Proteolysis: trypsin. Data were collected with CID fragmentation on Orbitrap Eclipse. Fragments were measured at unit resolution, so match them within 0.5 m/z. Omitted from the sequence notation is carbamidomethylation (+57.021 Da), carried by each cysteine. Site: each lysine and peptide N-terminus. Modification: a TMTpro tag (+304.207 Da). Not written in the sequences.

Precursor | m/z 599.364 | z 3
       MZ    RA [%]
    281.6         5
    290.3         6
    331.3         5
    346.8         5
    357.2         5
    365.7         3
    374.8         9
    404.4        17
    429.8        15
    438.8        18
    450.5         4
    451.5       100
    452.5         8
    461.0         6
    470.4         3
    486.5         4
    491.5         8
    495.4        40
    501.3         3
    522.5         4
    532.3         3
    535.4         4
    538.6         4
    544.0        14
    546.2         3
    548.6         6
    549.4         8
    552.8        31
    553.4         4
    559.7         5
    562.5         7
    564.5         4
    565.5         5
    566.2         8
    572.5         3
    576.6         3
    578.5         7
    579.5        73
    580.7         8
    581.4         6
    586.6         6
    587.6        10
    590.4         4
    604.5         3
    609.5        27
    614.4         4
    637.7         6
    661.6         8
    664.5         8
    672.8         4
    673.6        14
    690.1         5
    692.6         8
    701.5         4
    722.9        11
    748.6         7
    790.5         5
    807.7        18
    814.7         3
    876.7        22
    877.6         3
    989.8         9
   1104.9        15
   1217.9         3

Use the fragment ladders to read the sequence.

Precursor neutral mass is 1795.070 Da (m/z 599.364, charge state 3+).

In the y series, reading runs from the C-terminus and begins at water plus a proton (19.018):
y1 451.5: +432.5 = K(+304.21)
y2 579.5: +128.0 = Q
y3 692.6: +113.1 = L/I
y4 807.7: +115.1 = D
From the final y ion to the whole peptide (MH+): 988.4 = a gap (residues unknown)

For the b series, read from the N-terminus and start from a proton (1.007):
b1 404.4: +403.4 = V with the terminal +304.21
b2 491.5: +87.1 = S
b3 604.5: +113.0 = L/I
b4 661.6: +57.1 = G
b5 748.6: +87.0 = S
b6 876.7: +128.1 = Q
b7 989.8: +113.1 = L/I
b8 1104.9: +115.1 = D
b9 1217.9: +113.0 = L/I
The whole peptide (MH+ - H2O) lies 560.2 above the last b ion, matching possibly K(+304.21) + Q (order not shown)

Peptide: VSLGSQIDLQK | calculated mass: 1795.070 Da. The ladders do not distinguish L from I.

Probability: 99%
Labelled peaks:
  451.5 y_1
  579.5 y_2
  692.6 y_3
  807.7 y_4
  461.0 y_5++
  404.4 b_1
  491.5 b_2
  604.5 b_3
  661.6 b_4
  748.6 b_5
  374.8 b_5++
  876.7 b_6
  438.8 b_6++
  989.8 b_7
  495.4 b_7++
  1104.9 b_8
  552.8 b_8++
  1217.9 b_9
  609.5 b_9++
  673.6 b_10++
  562.5 y_2-NH3
  586.6 b_3-H2O
  587.6 b_3-NH3
  429.8 b_6-H2O++
  486.5 b_7-H2O++
  544.0 b_8-H2O++
  664.5 b_10-H2O++
  576.6 a_3
  452.5 y_1 iso1
  877.6 b_6 iso1